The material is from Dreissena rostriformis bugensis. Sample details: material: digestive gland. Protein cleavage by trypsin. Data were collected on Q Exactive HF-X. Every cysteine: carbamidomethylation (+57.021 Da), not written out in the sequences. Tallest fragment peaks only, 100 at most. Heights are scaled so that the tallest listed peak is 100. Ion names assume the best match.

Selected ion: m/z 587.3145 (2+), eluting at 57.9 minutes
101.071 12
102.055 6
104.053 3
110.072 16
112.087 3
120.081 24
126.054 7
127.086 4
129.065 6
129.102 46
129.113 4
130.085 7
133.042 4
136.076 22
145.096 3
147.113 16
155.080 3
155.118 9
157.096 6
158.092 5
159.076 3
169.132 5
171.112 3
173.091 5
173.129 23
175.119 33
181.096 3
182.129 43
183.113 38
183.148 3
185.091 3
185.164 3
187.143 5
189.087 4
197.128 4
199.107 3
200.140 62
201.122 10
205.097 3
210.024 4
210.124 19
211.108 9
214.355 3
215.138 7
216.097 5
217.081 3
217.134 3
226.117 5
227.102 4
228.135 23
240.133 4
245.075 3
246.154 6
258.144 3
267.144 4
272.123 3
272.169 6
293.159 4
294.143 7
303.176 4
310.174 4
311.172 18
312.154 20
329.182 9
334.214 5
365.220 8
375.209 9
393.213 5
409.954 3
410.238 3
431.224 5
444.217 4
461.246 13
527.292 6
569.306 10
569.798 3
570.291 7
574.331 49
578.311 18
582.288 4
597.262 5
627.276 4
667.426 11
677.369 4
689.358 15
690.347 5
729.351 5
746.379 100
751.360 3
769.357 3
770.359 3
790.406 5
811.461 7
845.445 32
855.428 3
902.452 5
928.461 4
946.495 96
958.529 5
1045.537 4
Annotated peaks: {"y1 +R": 175.119, "y2 +A": 246.154, "y4 +NT": 461.246, "y5 +I": 574.331, "y6 +D": 689.358, "y7 +G": 746.379, "y8 +V": 845.445, "y9 +T": 946.495, "b2 +QV": 228.135, "b3 +T": 329.182, "y1-NH3": 158.092, "y4-NH3": 444.217, "y7-NH3": 729.351, "b2-H2O": 210.124, "b2-NH3": 211.108, "b3-H2O": 311.172, "b3-NH3": 312.154, "b4-H2O": 410.238, "b6-H2O": 582.288, "a1": 101.071, "a2": 200.140, "precursor-H2O++": 578.311, "internal VG-CO": 129.102, "internal TA-CO": 145.096, "internal TA-H2O": 155.080, "internal VG": 157.096, "internal TA": 173.091, "internal VT-CO": 173.129, "internal VT-H2O": 183.113, "internal VT": 201.122, "internal NT": 216.097, "internal TVG-H2O": 240.133, "internal TVG": 258.144, "internal VGD": 272.123, "immonium R-NH3": 112.087, "immonium R": 129.113}
Possible sequences: {"QVTVGDINTAR": "99%"}
PTMs: none
Formula: C48H84N16O18
Calculated mass: 1172.6149 Da
Share of listed intensity explained: 64%
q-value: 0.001
Source protein: ACB domain-containing protein (DPMN_064346, A0A9D4CDN6)
Observed mass: 1172.614 Da
Stretches of unproven order: Q1-V2, N8-T9